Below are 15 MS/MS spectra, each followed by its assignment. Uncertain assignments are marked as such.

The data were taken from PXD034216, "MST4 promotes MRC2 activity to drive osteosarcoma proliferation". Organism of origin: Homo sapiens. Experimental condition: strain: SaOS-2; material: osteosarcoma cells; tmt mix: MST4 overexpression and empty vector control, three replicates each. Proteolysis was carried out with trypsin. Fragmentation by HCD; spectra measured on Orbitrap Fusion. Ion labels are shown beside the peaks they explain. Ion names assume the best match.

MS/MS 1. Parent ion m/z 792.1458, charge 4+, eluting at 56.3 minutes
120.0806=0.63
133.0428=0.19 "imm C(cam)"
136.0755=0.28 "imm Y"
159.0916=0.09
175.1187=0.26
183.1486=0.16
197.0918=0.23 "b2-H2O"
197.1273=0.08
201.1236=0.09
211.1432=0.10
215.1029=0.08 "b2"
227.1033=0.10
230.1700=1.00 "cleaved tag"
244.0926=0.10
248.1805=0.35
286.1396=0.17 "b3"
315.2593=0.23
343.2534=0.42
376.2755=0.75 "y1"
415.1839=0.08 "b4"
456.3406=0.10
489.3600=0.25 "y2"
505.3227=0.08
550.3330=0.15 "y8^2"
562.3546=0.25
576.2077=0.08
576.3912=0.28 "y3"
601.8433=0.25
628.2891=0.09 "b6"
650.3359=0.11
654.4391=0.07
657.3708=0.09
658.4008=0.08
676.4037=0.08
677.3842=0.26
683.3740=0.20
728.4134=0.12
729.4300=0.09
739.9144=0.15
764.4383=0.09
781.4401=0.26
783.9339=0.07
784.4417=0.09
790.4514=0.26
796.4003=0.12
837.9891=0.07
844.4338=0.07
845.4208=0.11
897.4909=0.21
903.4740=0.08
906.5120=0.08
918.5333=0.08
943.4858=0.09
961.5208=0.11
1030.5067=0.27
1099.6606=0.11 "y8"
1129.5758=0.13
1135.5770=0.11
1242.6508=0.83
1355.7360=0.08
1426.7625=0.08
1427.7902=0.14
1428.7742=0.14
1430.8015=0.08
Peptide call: [+42.0106]-TAAENVC[+57.0215]YTLINVPM[+15.9949]DSEPPSEISLK[+229.1629] (0.90)
Mods: acetylation on the N-terminus, carbamidomethylation on C7, oxidation on M15 and a TMT 6/10/11-plex tag on K26
Intensity explained: 31%
Observed mass: 3164.554 Da
Order not fixed by the main ion series: T1-A2, N5-V6, C7-E18, P19-I23

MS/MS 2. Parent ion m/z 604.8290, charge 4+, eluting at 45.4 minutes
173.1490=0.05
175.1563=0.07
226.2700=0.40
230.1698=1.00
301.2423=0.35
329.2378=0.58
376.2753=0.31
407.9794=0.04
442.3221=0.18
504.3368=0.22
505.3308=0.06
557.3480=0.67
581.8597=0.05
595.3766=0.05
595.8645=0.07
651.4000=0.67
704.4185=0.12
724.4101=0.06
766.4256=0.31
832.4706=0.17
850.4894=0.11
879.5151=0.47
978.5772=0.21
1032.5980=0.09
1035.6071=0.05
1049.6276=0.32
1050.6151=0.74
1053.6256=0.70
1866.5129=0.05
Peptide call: no peptide assigned
Observed mass: 2415.287 Da

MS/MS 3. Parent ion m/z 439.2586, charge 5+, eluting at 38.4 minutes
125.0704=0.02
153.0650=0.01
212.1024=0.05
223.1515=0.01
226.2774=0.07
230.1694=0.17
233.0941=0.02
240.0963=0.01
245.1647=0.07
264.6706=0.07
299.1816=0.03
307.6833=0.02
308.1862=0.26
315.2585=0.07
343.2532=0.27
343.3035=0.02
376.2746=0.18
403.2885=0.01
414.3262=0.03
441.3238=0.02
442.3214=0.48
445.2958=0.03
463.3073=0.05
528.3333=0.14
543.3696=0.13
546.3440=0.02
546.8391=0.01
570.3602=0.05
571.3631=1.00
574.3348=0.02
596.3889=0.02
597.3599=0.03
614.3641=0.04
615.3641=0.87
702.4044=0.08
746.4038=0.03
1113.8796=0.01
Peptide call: unassigned
Observed mass: 2191.257 Da

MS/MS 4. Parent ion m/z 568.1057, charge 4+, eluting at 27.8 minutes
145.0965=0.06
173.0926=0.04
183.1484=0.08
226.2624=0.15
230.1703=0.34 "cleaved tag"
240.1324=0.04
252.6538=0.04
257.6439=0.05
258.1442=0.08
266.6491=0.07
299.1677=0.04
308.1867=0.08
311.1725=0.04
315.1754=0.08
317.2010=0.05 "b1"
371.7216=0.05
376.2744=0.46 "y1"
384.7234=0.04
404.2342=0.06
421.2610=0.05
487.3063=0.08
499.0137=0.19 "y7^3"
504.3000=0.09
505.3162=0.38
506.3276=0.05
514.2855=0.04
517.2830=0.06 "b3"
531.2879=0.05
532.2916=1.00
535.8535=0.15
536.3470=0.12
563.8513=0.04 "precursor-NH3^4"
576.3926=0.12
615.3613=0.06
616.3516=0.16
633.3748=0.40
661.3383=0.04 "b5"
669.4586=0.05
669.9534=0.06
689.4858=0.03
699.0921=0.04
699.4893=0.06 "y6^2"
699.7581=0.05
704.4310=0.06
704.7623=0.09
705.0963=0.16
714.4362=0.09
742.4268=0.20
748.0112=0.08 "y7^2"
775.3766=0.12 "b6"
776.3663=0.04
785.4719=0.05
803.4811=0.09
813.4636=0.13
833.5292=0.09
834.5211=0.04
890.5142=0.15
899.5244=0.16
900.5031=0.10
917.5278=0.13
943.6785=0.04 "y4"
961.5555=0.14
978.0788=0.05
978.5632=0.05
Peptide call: [+229.1629]-SAEGSNPPK[+229.1629]PLK[+229.1629]K[+229.1629] (0.80) or other (0.20)
Observed mass: 2268.394 Da

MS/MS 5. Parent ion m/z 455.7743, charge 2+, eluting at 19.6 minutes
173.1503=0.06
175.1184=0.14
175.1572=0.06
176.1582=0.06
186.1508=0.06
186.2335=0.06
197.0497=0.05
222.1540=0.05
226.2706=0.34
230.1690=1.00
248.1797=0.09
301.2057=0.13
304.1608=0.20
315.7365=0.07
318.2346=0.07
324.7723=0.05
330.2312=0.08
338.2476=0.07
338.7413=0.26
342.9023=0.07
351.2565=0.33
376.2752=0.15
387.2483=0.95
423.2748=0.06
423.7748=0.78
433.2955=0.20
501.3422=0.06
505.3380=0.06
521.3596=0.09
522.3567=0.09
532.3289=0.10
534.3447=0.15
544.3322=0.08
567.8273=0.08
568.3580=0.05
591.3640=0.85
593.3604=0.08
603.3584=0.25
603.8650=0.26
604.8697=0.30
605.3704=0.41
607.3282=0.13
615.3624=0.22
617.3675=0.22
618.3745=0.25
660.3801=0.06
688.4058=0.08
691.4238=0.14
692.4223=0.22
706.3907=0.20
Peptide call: unassigned
Observed mass: 909.534 Da

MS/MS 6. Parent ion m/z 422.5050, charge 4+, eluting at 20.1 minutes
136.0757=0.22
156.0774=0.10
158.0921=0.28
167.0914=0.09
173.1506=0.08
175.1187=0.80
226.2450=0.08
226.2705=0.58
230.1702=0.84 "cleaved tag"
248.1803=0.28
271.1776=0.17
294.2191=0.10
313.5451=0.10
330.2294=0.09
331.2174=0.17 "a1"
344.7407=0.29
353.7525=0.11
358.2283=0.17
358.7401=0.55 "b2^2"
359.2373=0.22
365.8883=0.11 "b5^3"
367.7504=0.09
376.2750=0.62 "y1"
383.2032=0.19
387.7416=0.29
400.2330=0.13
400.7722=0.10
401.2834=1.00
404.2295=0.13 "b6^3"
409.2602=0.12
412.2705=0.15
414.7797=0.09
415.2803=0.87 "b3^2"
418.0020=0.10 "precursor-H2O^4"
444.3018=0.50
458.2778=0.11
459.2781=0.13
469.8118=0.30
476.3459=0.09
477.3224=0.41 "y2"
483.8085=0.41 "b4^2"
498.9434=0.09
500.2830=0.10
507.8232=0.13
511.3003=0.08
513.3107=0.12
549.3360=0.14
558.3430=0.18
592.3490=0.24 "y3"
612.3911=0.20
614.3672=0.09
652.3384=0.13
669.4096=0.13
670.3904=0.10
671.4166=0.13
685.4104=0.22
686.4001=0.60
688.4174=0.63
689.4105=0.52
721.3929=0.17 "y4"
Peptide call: [+229.1629]-EK[+229.1629]IHEDTK[+229.1629] (0.90)
Mods: a TMT 6/10/11-plex tag on the N-terminus, a TMT 6/10/11-plex tag on K2 and a TMT 6/10/11-plex tag on K8
Intensity explained: 30%
Observed mass: 1685.991 Da
Order not fixed by the main ion series: E1-K2

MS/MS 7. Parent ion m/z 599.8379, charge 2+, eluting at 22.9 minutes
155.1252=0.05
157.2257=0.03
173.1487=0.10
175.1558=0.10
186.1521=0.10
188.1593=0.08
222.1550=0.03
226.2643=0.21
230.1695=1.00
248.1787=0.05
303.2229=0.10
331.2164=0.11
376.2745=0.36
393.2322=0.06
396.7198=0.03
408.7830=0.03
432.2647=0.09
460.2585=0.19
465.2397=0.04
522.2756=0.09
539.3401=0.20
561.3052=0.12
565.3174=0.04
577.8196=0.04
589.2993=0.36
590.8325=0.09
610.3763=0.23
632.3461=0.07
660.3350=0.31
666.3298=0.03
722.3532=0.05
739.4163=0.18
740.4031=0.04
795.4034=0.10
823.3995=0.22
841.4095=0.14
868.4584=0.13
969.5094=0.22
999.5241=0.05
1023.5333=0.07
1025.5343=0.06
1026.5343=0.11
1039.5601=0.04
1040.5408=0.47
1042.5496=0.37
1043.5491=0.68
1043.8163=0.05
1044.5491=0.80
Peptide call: not identified
Observed mass: 1197.661 Da

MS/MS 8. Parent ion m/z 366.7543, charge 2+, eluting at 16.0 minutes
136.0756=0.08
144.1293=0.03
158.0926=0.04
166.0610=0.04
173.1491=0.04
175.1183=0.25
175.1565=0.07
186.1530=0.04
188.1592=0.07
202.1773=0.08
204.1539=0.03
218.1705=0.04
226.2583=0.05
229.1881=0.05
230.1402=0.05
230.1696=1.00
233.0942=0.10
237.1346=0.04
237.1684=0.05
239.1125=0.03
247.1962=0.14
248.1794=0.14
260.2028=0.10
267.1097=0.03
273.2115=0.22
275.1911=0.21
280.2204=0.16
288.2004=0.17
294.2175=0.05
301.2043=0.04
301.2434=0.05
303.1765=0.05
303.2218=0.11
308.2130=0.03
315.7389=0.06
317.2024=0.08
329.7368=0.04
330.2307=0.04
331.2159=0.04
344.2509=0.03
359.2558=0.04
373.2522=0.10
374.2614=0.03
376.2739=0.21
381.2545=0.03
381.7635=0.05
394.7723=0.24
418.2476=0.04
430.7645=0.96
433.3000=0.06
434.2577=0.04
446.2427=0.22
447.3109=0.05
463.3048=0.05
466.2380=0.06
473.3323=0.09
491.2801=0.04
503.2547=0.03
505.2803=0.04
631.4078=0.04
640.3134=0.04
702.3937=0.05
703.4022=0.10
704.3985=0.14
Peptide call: unknown
Observed mass: 731.494 Da

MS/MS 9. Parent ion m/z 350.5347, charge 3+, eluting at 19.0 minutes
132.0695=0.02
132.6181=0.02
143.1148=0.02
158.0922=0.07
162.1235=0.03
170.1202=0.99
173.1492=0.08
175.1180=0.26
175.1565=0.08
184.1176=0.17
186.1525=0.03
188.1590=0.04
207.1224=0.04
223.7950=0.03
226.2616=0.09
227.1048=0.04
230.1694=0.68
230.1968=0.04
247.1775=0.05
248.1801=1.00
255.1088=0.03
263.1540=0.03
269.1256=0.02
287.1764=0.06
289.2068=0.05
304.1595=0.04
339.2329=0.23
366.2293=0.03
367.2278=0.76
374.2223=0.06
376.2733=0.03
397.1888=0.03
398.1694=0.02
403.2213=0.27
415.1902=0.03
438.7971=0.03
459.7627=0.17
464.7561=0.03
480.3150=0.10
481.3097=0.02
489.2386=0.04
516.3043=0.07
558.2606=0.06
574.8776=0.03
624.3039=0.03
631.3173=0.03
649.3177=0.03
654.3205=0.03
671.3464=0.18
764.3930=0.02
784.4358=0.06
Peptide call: no confident match
Observed mass: 1048.582 Da

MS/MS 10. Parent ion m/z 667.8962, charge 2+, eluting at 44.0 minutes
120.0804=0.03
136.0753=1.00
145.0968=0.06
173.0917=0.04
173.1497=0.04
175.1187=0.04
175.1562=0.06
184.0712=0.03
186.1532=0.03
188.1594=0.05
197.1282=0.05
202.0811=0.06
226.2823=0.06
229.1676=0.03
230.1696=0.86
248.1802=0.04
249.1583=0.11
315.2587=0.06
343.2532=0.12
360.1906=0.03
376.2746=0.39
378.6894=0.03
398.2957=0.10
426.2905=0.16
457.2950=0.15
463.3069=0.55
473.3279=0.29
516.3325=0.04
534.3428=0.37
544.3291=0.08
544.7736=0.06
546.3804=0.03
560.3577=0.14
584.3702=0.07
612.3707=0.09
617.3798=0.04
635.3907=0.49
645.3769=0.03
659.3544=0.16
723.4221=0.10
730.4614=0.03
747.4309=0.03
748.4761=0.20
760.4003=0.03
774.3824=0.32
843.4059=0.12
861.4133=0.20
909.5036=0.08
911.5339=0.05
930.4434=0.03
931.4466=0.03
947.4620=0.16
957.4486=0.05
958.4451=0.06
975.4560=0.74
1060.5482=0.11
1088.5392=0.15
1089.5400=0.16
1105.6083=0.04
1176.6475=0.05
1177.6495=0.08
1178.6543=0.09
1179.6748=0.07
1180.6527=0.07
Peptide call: unknown
Observed mass: 1333.778 Da

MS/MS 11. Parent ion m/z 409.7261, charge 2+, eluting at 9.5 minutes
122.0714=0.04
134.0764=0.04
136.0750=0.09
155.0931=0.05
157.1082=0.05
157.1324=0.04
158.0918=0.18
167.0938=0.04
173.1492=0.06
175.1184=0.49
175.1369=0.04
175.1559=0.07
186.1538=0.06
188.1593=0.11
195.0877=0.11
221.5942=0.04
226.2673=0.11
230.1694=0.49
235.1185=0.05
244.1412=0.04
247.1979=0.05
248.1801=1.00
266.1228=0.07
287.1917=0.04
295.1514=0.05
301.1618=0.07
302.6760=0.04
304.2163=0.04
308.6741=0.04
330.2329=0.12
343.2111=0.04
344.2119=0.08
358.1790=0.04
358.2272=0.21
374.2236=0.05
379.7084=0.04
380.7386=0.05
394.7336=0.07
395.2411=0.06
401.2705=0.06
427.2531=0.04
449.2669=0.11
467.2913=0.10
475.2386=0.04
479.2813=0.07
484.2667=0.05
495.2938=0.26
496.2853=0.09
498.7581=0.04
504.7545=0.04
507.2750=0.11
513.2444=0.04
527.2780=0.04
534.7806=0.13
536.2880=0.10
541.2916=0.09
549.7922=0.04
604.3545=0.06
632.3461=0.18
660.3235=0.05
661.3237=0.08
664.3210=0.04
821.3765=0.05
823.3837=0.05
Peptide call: not identified
Observed mass: 817.438 Da

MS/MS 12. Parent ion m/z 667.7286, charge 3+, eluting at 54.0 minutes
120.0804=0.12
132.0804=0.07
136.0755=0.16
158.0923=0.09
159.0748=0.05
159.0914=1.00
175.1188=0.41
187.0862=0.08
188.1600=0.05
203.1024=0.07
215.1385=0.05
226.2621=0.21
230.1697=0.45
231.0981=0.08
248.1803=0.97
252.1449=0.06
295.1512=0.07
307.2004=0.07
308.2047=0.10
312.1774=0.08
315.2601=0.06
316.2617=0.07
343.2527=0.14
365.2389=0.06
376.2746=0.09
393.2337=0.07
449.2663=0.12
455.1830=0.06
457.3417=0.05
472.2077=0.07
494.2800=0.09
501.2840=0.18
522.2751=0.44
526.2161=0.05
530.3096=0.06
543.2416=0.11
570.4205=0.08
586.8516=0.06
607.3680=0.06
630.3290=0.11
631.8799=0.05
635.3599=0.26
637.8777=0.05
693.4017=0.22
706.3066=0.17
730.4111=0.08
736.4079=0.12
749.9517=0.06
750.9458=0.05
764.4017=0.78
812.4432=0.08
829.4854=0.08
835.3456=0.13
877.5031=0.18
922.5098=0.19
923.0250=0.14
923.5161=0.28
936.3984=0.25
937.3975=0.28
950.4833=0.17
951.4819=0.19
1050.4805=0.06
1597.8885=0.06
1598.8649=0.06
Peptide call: not identified
Observed mass: 2000.164 Da

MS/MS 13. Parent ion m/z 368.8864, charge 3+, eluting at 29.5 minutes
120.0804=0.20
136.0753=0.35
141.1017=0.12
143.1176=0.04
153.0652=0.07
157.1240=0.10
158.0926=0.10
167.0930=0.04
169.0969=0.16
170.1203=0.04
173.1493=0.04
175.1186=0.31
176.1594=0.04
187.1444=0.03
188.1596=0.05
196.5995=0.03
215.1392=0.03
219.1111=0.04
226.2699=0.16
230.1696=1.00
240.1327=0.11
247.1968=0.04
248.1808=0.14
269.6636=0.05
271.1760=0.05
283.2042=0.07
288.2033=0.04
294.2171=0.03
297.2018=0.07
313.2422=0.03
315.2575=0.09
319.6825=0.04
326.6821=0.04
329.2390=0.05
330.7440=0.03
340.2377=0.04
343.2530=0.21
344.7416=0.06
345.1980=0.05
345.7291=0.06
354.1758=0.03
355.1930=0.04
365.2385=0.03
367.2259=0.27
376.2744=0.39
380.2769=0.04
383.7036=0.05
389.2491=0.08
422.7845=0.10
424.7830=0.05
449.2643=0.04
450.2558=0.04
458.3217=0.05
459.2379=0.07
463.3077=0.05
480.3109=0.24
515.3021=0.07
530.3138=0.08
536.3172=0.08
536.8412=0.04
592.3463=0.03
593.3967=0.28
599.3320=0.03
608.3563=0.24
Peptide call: no reliable match
Observed mass: 1103.637 Da

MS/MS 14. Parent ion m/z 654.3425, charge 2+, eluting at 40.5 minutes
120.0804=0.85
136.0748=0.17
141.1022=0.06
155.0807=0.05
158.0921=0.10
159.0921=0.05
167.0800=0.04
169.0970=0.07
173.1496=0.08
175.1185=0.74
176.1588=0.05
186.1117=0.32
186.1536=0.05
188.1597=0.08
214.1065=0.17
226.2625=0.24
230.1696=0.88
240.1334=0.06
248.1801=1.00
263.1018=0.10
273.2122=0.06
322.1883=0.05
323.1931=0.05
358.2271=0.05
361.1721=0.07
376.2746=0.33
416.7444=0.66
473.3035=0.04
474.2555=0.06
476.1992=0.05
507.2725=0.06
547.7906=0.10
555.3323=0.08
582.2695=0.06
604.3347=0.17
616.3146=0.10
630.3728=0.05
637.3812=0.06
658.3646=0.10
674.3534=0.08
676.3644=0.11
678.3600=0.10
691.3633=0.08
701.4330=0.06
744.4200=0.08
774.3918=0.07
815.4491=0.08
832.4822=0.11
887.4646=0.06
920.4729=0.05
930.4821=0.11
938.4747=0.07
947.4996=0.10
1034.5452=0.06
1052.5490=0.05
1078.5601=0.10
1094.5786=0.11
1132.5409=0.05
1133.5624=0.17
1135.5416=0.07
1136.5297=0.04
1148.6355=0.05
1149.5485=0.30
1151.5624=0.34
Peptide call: no reliable match
Observed mass: 1306.670 Da

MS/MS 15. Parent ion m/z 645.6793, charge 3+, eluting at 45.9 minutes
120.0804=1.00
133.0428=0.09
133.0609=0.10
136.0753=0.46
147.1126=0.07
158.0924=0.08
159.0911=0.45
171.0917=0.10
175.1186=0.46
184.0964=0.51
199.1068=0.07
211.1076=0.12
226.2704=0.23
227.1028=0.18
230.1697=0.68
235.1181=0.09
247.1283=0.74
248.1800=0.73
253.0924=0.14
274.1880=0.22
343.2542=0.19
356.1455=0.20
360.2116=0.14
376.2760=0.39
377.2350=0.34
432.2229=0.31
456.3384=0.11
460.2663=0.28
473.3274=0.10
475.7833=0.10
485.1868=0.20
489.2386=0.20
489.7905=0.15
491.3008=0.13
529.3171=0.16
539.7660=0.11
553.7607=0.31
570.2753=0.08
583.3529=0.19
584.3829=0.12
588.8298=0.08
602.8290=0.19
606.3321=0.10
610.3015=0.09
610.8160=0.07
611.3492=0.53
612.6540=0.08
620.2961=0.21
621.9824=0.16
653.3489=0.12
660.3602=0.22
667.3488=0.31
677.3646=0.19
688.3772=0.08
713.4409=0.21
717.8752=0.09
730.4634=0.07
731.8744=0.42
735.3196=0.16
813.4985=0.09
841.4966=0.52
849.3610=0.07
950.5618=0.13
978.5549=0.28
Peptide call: none found
Observed mass: 1934.016 Da